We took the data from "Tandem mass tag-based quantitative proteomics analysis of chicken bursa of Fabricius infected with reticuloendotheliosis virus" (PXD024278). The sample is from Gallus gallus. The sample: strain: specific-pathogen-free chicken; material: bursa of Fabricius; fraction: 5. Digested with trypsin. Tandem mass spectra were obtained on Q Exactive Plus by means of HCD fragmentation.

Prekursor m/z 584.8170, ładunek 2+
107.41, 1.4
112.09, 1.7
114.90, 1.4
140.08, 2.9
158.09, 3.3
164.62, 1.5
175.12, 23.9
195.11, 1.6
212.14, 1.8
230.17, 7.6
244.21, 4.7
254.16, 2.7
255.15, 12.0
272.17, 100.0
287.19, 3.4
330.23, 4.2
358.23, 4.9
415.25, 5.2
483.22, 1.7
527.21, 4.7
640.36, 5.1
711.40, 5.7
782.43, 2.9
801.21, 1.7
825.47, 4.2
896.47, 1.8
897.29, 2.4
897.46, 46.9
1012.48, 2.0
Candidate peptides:
* (tmt)-GAGPQAADPR (confidence 99%)
Modifications: a TMT 6/10/11-plex tag on the N-terminus; Formula: C46[13C]4H82N15[15N]O16; Monoisotopic mass: 1167.6199 Da; Precursor error: -0.4 ppm; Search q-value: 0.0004; Protein match: Zinc finger CCCH-type containing 8 (ZC3H8, A0A8V0Z4M0); Protein's organism: Gallus gallus; Observed mass: 1167.619 Da; Order taken from the database: P4-Q5
Labelled peaks:
- y1 +R, 175.12
- y2 +P, 272.17
- b1 +(tmt)-G, 287.19
- b2 +A, 358.23
- b3 +G, 415.25
- b5 +PQ, 640.36
- b6 +A, 711.40
- b7 +A, 782.43
- b8 +D, 897.46
- y1-NH3, 158.09
- y2-H2O, 254.16
- y2-NH3, 255.15
- a2, 330.23
- PQAAD internal, 483.22
- immonium R-NH3, 112.09
- whole tag, 230.17